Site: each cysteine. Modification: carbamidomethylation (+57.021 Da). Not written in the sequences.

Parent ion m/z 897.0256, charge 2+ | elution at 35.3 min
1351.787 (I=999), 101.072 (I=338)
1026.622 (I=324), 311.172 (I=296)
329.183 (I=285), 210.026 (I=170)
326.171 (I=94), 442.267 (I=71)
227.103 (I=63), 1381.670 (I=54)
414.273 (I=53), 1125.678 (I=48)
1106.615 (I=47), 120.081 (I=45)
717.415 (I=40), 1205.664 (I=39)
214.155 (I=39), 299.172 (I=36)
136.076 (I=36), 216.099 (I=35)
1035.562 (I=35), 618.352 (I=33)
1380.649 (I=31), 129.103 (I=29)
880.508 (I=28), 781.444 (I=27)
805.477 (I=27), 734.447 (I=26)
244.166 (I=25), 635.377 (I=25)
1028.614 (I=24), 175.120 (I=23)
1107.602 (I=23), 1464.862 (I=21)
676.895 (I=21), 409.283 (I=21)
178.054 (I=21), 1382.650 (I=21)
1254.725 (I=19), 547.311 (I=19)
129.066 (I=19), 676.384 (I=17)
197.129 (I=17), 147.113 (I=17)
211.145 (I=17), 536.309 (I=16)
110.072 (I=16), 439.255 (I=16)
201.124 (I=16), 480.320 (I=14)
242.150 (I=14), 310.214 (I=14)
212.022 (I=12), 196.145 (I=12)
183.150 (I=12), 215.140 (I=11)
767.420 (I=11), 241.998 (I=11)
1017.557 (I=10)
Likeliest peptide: ISQIPEVPLVVATEAVK
ID confidence: 99%
Not ruled out: -
Modified residues: none
Formula: C82H141N19O25
Calculated monoisotopic mass: 1792.0346 Da
Precursor error: +1.1 ppm
Organism: Acanthamoeba castellanii
Precursor neutral mass: 1792.037 Da
Fragment ions:
  1351.787 y13
  101.072 imm(Q)
  1026.622 y10
  311.172 b3-18
  329.183 b3
  326.171 int PEV
  442.267 b4
  227.103 int PE
  414.273 a4
  1125.678 y11
  717.415 y7
  214.155 int QI-28
  216.099 int SQ
  618.352 y6
  129.103 y1-18
  635.377 int PEVPLV
  1464.862 y14
  409.283 int VPLV
  1254.725 y12
  547.311 y5
  676.384 y13^2+
  197.129 int VP
  147.113 y1
  211.145 int IP
  536.309 int PEVPL
  439.255 int IPEV
  201.124 b2
  480.320 int PLVVA
  242.150 int QI
  310.214 int VPL
  183.150 int IP-28
  767.420 b7

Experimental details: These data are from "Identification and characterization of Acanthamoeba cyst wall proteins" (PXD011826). Sample organism: Acanthamoeba castellanii str. Neff. Recorded for this sample: strain: Neff; material: purified mature cyst walls. Cleaved with trypsin.